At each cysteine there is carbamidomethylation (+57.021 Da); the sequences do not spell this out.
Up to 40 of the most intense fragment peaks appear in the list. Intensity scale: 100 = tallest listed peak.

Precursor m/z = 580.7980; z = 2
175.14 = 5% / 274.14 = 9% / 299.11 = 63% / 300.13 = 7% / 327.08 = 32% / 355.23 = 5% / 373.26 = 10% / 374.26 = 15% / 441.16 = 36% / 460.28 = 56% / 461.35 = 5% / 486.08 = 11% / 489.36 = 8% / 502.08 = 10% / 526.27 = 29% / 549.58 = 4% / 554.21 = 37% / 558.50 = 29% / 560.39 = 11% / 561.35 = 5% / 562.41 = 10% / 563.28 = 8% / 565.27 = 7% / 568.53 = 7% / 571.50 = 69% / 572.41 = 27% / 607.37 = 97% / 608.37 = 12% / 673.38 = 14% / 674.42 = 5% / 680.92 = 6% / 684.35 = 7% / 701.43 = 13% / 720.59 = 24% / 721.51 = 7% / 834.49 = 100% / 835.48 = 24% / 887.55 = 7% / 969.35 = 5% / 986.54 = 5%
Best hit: YYNIFWVR
Match confidence: very strong, 99%
Lower-ranked matches: n/a
PTMs: none
Elemental formula: C59H77N13O12
Monoisotopic mass: 1159.5815 Da
Precursor error: -0.0 ppm
Matched intensity: 78%
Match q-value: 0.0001
Order not shown by the fragments: none
Ion assignments:
175.14: y(1)
274.14: y(2)
299.11: a(2)
327.08: b(2)
441.16: b(3)
460.28: y(3)
461.35: y(3)+i
526.27: a(4)
554.21: b(4)
571.50: precursor-H2O(2+)
607.37: y(4)
608.37: y(4)+i
673.38: a(5)
684.35: b(5)-NH3
701.43: b(5)
720.59: y(5)
721.51: y(5)+i
834.49: y(6)
835.48: y(6)+i
887.55: b(6)
969.35: b(7)-NH3
986.54: b(7)

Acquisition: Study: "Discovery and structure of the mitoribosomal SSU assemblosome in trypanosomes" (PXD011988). The sample originates from Trypanosoma brucei brucei TREU927. Reduction (TCEP), alkylation (iodoacetamide), Lys-C and trypsin digestion, Sep-Pak tC18 cleanup; LC-MS/MS on LTQ Orbitrap Elite, 120,000 resolution MS1, ion trap fragmentation. Sample details: strain: TREU927; material: affinity-purified mitoribosomal small subunit assembly intermediate. Peptides were generated by digestion with trypsin. Data were collected on LTQ Orbitrap Elite. Fragment masses are of low resolution, good to about 0.5 m/z.